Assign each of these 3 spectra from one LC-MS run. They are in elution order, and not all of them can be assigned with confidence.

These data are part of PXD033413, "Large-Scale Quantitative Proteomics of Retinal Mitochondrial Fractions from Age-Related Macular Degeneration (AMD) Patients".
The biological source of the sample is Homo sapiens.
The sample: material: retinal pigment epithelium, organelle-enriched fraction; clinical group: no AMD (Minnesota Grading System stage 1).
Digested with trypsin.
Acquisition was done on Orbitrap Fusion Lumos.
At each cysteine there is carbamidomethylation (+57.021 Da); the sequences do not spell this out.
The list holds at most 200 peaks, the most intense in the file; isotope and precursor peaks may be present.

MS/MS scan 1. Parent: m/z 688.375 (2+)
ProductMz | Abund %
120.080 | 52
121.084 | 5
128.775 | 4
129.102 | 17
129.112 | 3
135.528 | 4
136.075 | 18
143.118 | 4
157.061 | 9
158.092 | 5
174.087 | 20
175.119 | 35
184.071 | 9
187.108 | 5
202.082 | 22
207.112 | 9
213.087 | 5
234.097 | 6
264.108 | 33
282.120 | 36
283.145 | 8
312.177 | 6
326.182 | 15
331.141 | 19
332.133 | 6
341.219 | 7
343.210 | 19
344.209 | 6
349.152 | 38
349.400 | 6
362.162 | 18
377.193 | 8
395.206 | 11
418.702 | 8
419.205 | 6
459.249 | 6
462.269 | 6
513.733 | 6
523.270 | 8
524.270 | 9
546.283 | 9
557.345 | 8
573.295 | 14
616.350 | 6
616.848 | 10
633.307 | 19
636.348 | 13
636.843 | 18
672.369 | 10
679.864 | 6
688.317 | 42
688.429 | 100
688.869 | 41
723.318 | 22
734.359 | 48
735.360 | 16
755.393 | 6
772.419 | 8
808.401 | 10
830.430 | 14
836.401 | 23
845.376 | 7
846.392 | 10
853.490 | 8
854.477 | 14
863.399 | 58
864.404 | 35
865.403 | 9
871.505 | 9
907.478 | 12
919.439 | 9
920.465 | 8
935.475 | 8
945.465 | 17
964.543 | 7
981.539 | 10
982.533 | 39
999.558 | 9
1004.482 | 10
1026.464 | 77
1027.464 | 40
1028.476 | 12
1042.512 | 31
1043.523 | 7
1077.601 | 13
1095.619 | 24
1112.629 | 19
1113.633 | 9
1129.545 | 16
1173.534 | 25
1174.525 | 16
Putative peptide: SGHLQVNT(-h2o)TLPAR
Chance of being right: 0.60
Runners-up: SGHLQVNTT(-h2o)LPAR (0.10)
Measured neutral mass: 1374.735 Da
Assignments, assuming the first:
282.120 → b3
175.119 → y1
264.108 → b3-18
343.210 → y3
326.182 → y3-17
636.348 → y12-17^2
1077.601 → y10-17
395.206 → b4
981.539 → y9
920.465 → b9
377.193 → b4-18
557.345 → y5
853.490 → y8
523.270 → b5
341.219 → internal LQV
312.177 → y6-17^2
679.864 → parent-17^2
616.350 → y11^2
158.092 → y1-17

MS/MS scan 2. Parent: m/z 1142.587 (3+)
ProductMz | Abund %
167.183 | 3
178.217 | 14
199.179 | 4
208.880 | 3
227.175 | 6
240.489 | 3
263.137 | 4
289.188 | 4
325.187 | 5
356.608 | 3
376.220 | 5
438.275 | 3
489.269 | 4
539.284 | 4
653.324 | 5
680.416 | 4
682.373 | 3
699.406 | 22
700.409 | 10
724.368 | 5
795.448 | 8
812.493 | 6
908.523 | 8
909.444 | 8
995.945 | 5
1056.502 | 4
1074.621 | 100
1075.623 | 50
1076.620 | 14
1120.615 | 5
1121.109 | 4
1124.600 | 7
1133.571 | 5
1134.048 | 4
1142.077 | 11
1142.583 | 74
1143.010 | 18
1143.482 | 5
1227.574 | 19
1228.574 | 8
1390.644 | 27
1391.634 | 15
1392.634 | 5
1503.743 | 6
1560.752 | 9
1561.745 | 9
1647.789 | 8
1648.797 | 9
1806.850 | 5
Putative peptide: KPTM(ox)YPEWKSTFDAHIYEGRVIQIVLMR via the M+1 peak
Chance of being right: 0.40
Runners-up: KPTMYPEW(ox)KSTFDAHIYEGRVIQIVLMR via the M+1 peak (0.05); KP(ox)TMYPEWKSTFDAHIYEGRVIQIVLMR via the M+1 peak (0.05)
Measured neutral mass: 3424.739 Da (M+1 peak)
Assignments, assuming the first:
1227.574 → b20^2
1124.600 → y19^2
1503.743 → b25^2
1056.502 → b17^2

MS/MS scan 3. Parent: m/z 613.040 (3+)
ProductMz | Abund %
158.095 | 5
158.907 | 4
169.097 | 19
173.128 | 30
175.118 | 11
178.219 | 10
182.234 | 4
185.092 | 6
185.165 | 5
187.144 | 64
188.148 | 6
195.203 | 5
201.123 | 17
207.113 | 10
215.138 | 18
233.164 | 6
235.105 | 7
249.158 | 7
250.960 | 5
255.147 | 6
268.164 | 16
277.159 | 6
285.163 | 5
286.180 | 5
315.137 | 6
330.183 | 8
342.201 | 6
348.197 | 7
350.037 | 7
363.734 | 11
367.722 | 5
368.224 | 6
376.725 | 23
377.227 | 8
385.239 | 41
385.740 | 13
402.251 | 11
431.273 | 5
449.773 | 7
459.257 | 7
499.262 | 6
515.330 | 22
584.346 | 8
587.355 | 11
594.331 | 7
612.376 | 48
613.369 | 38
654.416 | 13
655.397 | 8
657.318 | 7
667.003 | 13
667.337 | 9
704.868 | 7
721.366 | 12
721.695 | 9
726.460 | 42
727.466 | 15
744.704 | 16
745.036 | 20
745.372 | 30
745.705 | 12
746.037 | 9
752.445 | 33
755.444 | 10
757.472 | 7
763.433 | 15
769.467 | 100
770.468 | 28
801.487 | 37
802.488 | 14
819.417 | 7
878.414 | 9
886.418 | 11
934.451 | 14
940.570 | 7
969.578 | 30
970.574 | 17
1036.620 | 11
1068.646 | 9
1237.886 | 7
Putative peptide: TLKPTLFPAVPRLLN(deam)R
Chance of being right: 0.90
Measured neutral mass: 1836.098 Da
Assignments:
769.467 → y6
187.144 → a2
385.239 → y6^2
801.487 → b7
752.445 → y6-17
969.578 → b9
770.468 → y6 M+1
376.725 → y6-17^2
169.097 → internal PA
215.138 → b2
970.574 → b9 M+1
268.164 → internal PAV
802.488 → b7 M+1
654.416 → b6
385.740 → y6^2 M+1
175.118 → y1
1036.620 → y9
1068.646 → b10
377.227 → y6-17^2 M+1
655.397 → y5-17
449.773 → b8^2
459.257 → internal PTLF
342.201 → internal LLN(deam)
188.148 → a2 M+1
158.095 → y1-17